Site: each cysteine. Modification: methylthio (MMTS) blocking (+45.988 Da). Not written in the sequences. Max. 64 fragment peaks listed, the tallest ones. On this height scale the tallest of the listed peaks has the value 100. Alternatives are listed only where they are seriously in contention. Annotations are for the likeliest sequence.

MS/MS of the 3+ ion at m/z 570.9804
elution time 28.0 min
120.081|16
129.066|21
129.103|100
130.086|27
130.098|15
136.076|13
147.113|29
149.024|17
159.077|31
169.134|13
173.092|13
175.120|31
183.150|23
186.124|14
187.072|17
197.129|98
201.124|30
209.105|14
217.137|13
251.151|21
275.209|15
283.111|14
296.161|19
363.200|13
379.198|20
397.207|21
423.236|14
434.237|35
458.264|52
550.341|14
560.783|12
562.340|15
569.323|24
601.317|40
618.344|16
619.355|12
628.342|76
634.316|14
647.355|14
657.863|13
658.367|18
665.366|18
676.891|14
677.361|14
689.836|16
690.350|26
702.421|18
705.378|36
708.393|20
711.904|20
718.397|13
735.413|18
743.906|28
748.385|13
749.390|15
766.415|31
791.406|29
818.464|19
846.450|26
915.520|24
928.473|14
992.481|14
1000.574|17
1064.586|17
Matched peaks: 147.113 y1 +K, 275.209 y2 +K, 550.341 y4 +M(ox)K, 665.366 y5 +D, 766.415 y6 +T, 1064.586 y9 +AQV, 601.317 y10²⁺ +H, 657.863 y11²⁺ +L, 708.393 y12²⁺ +T, 743.906 y13²⁺ +A, 296.161 b3 +(pyro)-QIA, 397.207 b4 +T, 647.355 b6 +LH, 718.397 b7 +A, 846.450 b8 +Q, 129.103 y1-H2O, 130.086 y1-NH3, 702.421 y6-CH4SO, 749.390 y6-NH3, 1000.574 y9-CH4SO, 569.323 y10-CH4SO²⁺, 711.904 y13-CH4SO²⁺, 379.198 b4-H2O, 197.129 a2, 619.355 a6, 423.236 internal-ATLH, 658.367 y11²⁺ 13C
Plausible peptides:
1. (pyro)-QIATLHAQVTDM(ox)KKK, confident, 99%
Modifications: cyclisation to pyroglutamate on the N-terminus and oxidation on M12; Monoisotopic mass: 1709.9134 Da; Precursor mass error: +3.5 ppm; Explained intensity: 47%; Backbone bonds with an ion: 12 of 14; Source protein: Myosin-9 (Myh9, Q8VDD5); Observed mass: 1709.919 Da; Order not shown by the fragments: Q1-I2, M12-K13

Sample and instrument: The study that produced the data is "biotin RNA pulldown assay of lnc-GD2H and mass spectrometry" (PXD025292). Derived from Mus musculus. Experimental condition: strain: C2C12; material: myoblast cell protein extract; treatment: biotinylated lnc-GD2H RNA pulldown; extract: streptavidin RNA pulldown, excised gel band. Digestion of the proteins employed trypsin. The instrument used was Q Exactive.